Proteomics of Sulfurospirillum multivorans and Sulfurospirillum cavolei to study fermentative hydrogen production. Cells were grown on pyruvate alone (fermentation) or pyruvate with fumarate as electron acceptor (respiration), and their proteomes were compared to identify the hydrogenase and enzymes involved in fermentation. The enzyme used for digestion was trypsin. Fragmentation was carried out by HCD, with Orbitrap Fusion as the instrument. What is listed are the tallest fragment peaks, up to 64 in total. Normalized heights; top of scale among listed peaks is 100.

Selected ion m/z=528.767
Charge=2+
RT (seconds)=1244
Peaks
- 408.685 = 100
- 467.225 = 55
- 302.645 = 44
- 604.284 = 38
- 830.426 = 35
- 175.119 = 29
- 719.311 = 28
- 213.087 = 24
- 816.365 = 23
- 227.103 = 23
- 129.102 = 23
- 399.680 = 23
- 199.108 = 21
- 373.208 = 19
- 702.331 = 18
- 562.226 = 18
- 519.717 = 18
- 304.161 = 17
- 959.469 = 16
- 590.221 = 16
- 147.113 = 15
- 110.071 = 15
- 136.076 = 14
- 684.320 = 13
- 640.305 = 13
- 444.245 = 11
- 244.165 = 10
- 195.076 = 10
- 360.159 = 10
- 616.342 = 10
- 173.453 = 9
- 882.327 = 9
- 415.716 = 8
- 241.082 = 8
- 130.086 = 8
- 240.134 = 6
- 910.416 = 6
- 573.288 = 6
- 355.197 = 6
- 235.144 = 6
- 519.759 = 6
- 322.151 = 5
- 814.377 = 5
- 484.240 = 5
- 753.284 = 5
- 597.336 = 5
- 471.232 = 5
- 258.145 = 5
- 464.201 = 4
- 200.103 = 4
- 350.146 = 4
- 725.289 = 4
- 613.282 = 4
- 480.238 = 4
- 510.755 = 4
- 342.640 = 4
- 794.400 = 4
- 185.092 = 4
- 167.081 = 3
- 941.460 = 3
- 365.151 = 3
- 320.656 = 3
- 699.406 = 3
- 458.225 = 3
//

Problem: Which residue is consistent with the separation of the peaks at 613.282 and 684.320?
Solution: The residue matching the gap of 71.038 is alanine (A), residue mass 71.037.

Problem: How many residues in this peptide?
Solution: It contains 9 residues.

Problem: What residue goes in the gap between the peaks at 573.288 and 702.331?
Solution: Observed 129.043, residue mass 129.043, matched to glutamate (E).

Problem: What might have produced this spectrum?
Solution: PEKEEAPEK [confident]

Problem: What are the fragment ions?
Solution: 147.113 (y1), 373.208 (y3), 444.245 (y4), 573.288 (y5), 702.331 (y6), 830.426 (y7), 415.716 (y7^2), 959.469 (y8), 480.238 (y8^2), 227.103 (b2), 355.197 (b3), 484.240 (b4), 613.282 (b5), 684.320 (b6), 910.416 (b8), 129.102 (y1-18), 130.086 (y1-17), 258.145 (y2-18), 941.460 (y8-18), 471.232 (y8-18^2), 199.108 (a2), 519.759 (precursor-18^2), 458.225 (KEEA internal)

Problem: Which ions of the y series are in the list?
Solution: y1, y3, y4, y5, y6, y7 and y8.

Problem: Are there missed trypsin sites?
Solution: Cleavage was missed after K3, for a total of 1.